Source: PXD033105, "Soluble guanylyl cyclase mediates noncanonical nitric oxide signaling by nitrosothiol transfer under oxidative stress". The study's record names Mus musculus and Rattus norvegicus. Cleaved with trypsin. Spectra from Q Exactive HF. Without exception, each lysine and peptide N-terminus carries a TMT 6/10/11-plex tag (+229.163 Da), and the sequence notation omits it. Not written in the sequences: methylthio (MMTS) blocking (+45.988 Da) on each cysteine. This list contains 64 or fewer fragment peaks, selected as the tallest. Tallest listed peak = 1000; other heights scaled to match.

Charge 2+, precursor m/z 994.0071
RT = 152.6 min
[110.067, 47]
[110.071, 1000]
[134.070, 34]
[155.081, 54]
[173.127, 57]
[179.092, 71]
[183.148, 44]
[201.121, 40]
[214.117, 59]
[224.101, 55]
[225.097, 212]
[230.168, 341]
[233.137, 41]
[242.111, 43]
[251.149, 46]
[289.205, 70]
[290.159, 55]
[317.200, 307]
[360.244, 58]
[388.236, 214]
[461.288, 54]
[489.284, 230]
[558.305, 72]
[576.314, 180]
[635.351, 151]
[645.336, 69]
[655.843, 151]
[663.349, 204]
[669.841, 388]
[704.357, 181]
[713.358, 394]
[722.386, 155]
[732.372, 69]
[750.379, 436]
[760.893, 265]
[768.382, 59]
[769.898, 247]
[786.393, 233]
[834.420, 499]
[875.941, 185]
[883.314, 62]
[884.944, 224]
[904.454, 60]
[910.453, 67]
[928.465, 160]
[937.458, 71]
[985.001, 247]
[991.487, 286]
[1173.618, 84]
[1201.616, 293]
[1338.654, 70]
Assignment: SATSSSPGSPLHSLETSL
Confidence in the match: favoured
Next best: SATSSSPGSPIHSLETSL (outside chance)
Neutral mass: 1986.000 Da
Annotated peaks (first sequence): 110.071 is imm. H | 155.081 is PG internal | 201.121 is y2-H2O | 224.101 is SPG-H2O internal | 225.097 is HS internal | 230.168 is intact tag | 242.111 is SPG internal | 251.149 is LH internal | 289.205 is a1 | 317.200 is b1 | 360.244 is a2 | 388.236 is b2 | 461.288 is a3 | 489.284 is b3 | 558.305 is b4-H2O | 576.314 is b4 | 635.351 is a5 | 645.336 is b5-H2O | 663.349 is b5 | 669.841 is b12 2+ | 704.357 is b13-H2O 2+ | 713.358 is b13 2+ | 722.386 is a6 | 732.372 is b6-H2O | 750.379 is b6 | 760.893 is b14-H2O 2+ | 768.382 is y7-H2O | 769.898 is b14 2+ | 786.393 is y7 | 834.420 is b15 2+ | 875.941 is b16-H2O 2+ | 884.944 is b16 2+ | 904.454 is b8 | 928.465 is b17 2+ | 985.001 is prec-H2O 2+ | 991.487 is b9 | 1173.618 is a11 | 1201.616 is b11